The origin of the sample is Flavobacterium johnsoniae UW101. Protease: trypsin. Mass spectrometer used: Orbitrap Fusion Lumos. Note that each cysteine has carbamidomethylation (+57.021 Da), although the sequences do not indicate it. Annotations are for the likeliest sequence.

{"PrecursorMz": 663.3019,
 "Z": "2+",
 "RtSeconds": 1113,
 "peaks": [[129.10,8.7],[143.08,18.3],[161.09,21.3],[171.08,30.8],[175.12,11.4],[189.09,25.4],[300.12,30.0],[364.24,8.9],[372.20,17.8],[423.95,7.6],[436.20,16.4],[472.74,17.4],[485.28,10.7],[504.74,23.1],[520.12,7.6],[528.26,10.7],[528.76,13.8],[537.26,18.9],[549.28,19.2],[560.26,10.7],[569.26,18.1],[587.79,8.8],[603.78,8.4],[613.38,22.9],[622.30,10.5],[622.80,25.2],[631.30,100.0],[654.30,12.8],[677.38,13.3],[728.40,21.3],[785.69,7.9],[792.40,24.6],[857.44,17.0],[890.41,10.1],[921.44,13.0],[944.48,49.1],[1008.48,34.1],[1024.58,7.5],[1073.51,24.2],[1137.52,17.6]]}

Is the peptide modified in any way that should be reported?
Yes, modified as follows: oxidation on M10.

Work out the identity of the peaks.
631.30  parent-64^2
944.48  y8-64
1008.48  y8
171.08  b2-18
300.12  b3-18
189.09  b2
792.40  y6
1073.51  y9-64
504.74  y8^2
613.38  y5-64
728.40  y6-64
161.09  a2
549.28  y4
537.26  y9-64^2
569.26  y9^2
372.20  y3-64
1137.52  y9
472.74  y8-64^2
857.44  y7-64
436.20  y3
677.38  y5
921.44  y7
654.30  parent-18^2
175.12  y1
485.28  y4-64
560.26  y9-18^2
890.41  b8

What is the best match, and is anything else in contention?
STESEDKINM(+15.99)R
Posterior probability: 99%

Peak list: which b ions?
b2 and b8.